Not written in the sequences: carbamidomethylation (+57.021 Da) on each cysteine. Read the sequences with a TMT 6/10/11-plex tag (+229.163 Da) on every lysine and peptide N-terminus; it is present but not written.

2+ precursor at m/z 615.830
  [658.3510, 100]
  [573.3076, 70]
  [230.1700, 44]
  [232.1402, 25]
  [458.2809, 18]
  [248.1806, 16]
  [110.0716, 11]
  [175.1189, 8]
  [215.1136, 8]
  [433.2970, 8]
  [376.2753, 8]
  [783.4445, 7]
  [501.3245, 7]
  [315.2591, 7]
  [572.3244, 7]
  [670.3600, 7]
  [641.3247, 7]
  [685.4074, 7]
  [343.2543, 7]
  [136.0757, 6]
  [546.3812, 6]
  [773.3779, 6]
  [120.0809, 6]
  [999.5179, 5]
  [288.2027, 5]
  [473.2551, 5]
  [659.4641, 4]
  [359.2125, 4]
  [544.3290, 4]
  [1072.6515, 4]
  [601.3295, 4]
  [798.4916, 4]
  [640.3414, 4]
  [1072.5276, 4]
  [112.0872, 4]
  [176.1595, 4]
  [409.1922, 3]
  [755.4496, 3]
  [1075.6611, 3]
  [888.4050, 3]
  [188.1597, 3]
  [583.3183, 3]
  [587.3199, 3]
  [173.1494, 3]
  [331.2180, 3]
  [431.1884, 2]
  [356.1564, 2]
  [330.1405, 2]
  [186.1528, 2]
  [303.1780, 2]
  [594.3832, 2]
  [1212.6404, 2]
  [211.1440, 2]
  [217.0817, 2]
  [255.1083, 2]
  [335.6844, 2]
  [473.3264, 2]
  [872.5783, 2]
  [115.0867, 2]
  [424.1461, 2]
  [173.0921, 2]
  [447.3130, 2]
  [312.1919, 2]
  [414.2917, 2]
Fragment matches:
232.1402	y2+
658.3510	y6+
773.3779	y7+
888.4050	y8+
343.2543	b1+
458.2809	b2+
573.3076	b3+
670.3600	b4+
783.4445	b5+
999.5179	b7+
215.1136	y2-NH3+
330.1405	y3-NH3+
431.1884	y4-NH3+
640.3414	y6-H2O+
641.3247	y6-NH3+
315.2591	a1+
755.4496	a5+
211.1440	int. PL
217.0817	int. TD
312.1919	int. PLT
583.3183	int. PLTDR
112.0872	immonium R-NH3
230.1700	tag ion
Candidates, best first:
1) IDDPLTDRG (very high)
Elemental formula: C49[13C]4H88N13[15N]O19; Calculated mass: 1229.6455 Da; Cleavages seen: 6 of 8; Residues the ladder does not order: T6-D7, R8-G9

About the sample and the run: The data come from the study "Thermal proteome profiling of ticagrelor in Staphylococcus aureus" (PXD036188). Sample: Staphylococcus aureus. Digestion was done with trypsin. The measurements were made on Q Exactive.